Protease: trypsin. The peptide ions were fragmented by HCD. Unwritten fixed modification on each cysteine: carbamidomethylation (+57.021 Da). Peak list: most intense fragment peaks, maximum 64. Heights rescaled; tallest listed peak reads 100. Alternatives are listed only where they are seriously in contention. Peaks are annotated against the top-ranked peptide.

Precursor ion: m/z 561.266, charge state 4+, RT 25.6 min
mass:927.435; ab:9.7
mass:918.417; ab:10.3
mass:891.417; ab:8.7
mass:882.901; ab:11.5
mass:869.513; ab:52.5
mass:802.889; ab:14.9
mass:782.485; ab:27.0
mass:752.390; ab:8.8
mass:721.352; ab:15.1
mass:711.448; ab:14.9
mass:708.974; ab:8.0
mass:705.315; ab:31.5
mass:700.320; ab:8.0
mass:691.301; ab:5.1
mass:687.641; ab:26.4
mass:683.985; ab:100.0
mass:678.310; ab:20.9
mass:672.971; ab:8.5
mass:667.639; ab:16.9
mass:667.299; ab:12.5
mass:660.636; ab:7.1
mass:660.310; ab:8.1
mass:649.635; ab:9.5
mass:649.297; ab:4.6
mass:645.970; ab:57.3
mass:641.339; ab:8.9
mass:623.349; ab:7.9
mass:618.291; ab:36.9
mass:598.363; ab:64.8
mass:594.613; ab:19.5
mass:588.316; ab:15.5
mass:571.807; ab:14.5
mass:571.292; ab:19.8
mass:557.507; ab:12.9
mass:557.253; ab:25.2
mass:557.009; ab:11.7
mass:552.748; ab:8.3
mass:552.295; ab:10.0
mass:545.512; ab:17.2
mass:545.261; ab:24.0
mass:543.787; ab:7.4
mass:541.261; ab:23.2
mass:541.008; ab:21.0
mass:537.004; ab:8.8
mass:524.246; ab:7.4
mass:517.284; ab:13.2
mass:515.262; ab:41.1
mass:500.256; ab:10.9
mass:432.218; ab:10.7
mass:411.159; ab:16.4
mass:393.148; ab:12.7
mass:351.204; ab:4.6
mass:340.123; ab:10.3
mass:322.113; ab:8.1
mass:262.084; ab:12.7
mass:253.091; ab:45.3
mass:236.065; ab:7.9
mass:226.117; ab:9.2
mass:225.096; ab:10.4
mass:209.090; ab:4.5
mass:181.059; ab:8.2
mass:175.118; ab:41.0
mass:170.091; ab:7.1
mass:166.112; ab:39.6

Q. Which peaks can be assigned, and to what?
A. 175.118 = y1 +R, 166.112 = y2 2+ +R, 517.284 = y4 +GE, 588.316 = y5 +A, 351.204 = y6 2+ +I, 515.262 = y9 2+ +PAC, 571.807 = y10 2+ +I, 541.261 = y13 3+ +YCR, 891.417 = y14 2+ +C, 594.613 = y14 3+, 618.291 = y15 3+ +A, 667.299 = y16 3+ +M(+15.99), 705.315 = y17 3+ +N, 691.301 = b11 2+, 500.256 = y4-NH3, 571.292 = y5-NH3, 641.339 = y11-NH3 2+, 721.352 = y12-NH3 2+, 802.889 = y13-NH3 2+, 918.417 = y15-NH3 2+, 226.117 = b2-NH3, 545.261 = prec-CH4SO 4+, 557.009 = prec-NH3 4+, 545.512 = prec-CH4SO 4+ iso1, 667.639 = y16 3+ iso1

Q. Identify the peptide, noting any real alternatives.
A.
1. KNM(+15.99)ACYCRIPACIAGERR (very strong)

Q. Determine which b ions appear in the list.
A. b11.

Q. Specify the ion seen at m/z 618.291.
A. For m/z 618.291, the assignment is y15 3+: the last 15 residues (ACYCRIPACIAGERR), charge 3+.

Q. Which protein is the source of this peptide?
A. Neutrophil defensin 1 (DEFA1, P59665), residues 62 to 79.

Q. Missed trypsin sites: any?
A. Count: 3. Location: after K1, R8 and R17.